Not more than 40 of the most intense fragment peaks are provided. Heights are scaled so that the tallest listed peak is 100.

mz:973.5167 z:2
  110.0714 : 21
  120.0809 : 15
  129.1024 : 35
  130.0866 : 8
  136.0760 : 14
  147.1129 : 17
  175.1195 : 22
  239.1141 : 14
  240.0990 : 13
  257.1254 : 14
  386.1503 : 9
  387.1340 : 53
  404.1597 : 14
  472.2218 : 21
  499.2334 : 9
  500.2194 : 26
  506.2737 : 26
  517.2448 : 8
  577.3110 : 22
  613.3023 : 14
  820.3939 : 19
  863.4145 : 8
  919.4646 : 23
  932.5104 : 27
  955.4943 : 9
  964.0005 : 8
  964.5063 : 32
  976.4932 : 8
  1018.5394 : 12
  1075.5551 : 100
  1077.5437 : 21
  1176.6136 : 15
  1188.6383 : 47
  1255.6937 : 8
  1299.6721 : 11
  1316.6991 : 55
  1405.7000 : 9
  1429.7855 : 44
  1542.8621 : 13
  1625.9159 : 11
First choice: QQM[Oxidation]ILQIGVVNEAPFSR [0.99]
Modified residues: oxidation on M3
Chemical formula: C85H140N24O26S
Calculated monoisotopic mass: 1945.0091 Da
Mass error: +5.0 ppm
Matched intensity: 72%
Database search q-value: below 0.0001
Neutral mass: 1945.019 Da
Peak identities:
m/z 1075.5551: y10
m/z 1316.6991: y12
m/z 387.1340: b3-NH3
m/z 1188.6383: y11
m/z 1429.7855: y13
m/z 964.5063: prec-H2O 2+
m/z 506.2737: y4
m/z 500.2194: b4-NH3
m/z 919.4646: y8
m/z 175.1195: y1
m/z 577.3110: y5
m/z 820.3939: y7
m/z 120.0809: Imm-F
m/z 404.1597: b3
m/z 257.1254: b2
m/z 239.1141: b2-H2O
m/z 613.3023: b5-NH3
m/z 1542.8621: y14
m/z 240.0990: b2-NH3
m/z 1018.5394: y9
m/z 1299.6721: y12-NH3
m/z 499.2334: b4-H2O
m/z 386.1503: b3-H2O
m/z 517.2448: b4

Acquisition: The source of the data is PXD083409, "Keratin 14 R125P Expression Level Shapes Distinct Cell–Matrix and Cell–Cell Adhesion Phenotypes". Sample organism: Homo sapiens. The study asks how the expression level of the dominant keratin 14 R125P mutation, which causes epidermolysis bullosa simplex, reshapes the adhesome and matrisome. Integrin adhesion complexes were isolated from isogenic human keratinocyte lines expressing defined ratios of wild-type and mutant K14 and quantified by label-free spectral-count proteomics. Sample conditions: material: integrin adhesion complexes from keratinocytes; time: 72 h culture; extract: DTBP-crosslinked integrin adhesion complex isolation, in-gel trypsin digestion. The digest was prepared with trypsin. Acquired on Q Exactive HF.